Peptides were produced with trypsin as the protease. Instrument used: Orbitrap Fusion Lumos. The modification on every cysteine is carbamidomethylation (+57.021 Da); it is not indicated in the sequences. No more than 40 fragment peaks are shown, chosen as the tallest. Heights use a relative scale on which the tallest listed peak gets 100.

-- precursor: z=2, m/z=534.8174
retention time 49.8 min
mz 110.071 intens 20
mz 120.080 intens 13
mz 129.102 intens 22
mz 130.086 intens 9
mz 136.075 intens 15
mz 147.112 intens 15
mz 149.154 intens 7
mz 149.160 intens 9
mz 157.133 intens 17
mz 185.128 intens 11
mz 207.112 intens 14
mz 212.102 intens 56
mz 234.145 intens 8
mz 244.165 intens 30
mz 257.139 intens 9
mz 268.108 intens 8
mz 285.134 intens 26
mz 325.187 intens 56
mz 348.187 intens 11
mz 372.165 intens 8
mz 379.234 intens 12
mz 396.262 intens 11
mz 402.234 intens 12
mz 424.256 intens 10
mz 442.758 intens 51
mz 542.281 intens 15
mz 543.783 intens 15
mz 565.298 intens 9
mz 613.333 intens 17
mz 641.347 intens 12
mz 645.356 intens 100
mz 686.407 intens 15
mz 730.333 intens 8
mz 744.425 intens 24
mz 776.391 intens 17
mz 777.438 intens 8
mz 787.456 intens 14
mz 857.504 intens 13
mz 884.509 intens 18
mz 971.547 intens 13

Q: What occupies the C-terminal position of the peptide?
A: K = lysine.

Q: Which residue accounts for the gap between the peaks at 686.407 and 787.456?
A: Delta = 101.049; match: threonine (T) (residue mass 101.048).

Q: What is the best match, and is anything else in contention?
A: IAPTTELVPK
Reliability: confident, 99%
Also possible: n/a

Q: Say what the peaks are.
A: 129.102 = y1-H2O; 130.086 = y1-NH3; 147.112 = y1; 157.133 = a2; 185.128 = b2; 244.165 = y2; 442.758 = y8(2+); 542.281 = int PTTEL; 641.347 = int PTTELV; 686.407 = y6; 787.456 = y7; 884.509 = y8

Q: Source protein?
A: Intermembrane lipid transfer protein VPS13A (VPS13A, Q96RL7), residues 1709 to 1718.